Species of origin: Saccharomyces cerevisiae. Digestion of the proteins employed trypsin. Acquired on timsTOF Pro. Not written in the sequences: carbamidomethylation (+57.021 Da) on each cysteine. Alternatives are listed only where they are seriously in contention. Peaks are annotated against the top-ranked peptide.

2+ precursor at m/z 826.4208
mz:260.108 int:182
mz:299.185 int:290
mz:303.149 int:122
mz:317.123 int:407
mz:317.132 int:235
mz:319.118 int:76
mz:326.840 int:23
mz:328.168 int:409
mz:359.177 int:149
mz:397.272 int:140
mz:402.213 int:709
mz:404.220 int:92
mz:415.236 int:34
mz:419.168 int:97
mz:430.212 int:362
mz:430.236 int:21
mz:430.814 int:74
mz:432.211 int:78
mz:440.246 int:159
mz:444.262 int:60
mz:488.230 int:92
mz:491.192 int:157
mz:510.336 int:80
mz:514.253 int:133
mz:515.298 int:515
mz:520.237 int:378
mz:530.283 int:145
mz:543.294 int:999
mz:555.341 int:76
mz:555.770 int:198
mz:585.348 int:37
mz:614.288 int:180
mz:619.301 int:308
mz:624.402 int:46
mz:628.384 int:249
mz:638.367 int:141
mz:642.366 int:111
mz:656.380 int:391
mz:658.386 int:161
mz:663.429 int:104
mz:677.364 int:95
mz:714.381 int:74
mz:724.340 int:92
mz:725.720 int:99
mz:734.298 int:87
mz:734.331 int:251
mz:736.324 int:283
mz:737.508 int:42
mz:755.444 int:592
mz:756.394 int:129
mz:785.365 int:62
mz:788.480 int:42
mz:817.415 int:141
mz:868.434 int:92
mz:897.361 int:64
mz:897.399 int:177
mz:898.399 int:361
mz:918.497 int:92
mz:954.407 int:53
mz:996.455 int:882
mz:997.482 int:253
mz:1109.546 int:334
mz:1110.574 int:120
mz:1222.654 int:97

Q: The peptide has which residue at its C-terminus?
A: Arginine (R).

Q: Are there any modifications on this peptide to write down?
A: No, nothing to report.

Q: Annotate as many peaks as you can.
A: 260.108 (b3), 317.132 (b4), 415.236 (int. MGII), 430.212 (b5), 515.298 (a6), 520.237 (y4), 543.294 (b6), 619.301 (y5), 628.384 (a7), 638.367 (b7-H2O), 656.380 (b7), 734.331 (y6), 755.444 (b8), 817.415 (precursor-H2O^2), 897.399 (y7), 918.497 (b9), 996.455 (y8), 1109.546 (y9), 1222.654 (y10)

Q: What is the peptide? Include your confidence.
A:
1. GAMGIILVYDVTDER - confident, 99%

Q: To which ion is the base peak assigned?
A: That's b6 at m/z 543.294, in other words the first 6 residues (GAMGII), charge 1+.

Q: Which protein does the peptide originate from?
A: Ras-related protein SEC4 (SEC4, P07560), residues 92 to 106.

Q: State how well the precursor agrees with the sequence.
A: -1.0 ppm, based on a calculated m/z of 826.4216.